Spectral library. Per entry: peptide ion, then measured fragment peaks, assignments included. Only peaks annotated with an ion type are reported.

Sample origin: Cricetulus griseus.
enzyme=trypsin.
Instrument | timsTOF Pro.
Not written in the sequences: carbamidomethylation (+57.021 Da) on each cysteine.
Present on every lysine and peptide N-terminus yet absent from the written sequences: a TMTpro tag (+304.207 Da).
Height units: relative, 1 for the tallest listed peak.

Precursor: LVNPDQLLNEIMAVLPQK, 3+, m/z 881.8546
-----
338.721 / 0.063 y3++
341.146 / 0.116 PDQ internal
451.317 / 0.108 y1
517.370 / 0.048 b2
579.370 / 0.039 y2
676.429 / 0.798 y3
789.515 / 0.341 y4
826.478 / 0.038 b5-NH3
843.496 / 0.091 b5
888.593 / 0.055 y5
971.548 / 0.325 b6
1084.628 / 0.502 b7
1197.718 / 0.263 b8
1294.707 / 0.046 b9-NH3
1311.761 / 0.083 b9
1440.790 / 1.000 b10
1553.879 / 0.139 b11
-----
Confidence: high, 99%